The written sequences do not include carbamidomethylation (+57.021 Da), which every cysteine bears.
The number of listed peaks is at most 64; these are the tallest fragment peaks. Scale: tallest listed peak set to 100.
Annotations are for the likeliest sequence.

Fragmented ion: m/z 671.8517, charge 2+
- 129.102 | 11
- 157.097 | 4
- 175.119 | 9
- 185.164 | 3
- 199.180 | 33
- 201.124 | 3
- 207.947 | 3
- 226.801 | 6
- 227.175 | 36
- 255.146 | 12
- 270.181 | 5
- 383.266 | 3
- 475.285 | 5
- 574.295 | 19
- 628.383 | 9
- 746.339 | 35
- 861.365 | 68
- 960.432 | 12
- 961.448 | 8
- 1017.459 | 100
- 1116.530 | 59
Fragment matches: 175.12 = y1 +R | 574.30 = y5 | 746.34 = y7 +GD | 861.37 = y8 +D | 960.43 = y9 +V | 1017.46 = y10 +G | 1116.53 = y11 +V | 227.18 = b2 +LL | 383.27 = b4 +VG | 199.18 = a2 | 129.10 = int VG-CO | 157.10 = int VG | 270.18 = int LVG
Rank 1: LLVGVDGDAQAER - very strong
Modifications: none | Chemical formula: C56H95N17O21 | Theoretical neutral mass: 1341.6888 Da | Share of listed intensity explained: 89% | Backbone bonds with an ion: 7 of 12 | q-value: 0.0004 | Measured neutral mass: 1341.689 Da | Order not fixed by the main ion series: G7-D8, A9-E12

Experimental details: The digestion used trypsin. The instrument used was Orbitrap Exploris 240.